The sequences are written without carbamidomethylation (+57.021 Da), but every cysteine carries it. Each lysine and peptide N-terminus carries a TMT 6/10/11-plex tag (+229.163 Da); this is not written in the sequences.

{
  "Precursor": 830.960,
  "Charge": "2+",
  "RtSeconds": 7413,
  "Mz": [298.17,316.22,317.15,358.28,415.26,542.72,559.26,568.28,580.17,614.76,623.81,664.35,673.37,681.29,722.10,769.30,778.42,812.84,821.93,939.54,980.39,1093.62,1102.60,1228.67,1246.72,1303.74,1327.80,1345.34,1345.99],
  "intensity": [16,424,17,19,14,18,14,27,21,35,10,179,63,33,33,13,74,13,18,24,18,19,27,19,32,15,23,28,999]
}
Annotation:
  316.22 y3
  415.26 y4
  559.26 y6
  568.28 b3
  681.29 b4
  939.54 b8
  1102.60 b9
  1246.72 b11
  1345.99 b12
  664.35 b4-NH3
  778.42 b6-NH3
  1228.67 b11-H2O
  1327.80 b12-H2O
Putative IDs:
- QPILGGGSYGSVPLS: 99%
Theoretical neutral mass: 1659.9035 Da
Explained intensity: 84%
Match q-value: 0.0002
Protein match: Leucine rich repeat domain protein (PAPYR_1055, A0ABQ8V017)
Residues: 398-412
Organism: Paratrimastix pyriformis
Order taken from the database: Q1-I3, G5-S8, G10-S11, P13-S15

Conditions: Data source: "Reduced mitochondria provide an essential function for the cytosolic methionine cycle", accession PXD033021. Origin (species): Paratrimastix pyriformis. Digestion of the proteins employed trypsin. Instrument and fragmentation method: Orbitrap Fusion, CID. Fragment masses are of low resolution, good to about 0.5 m/z.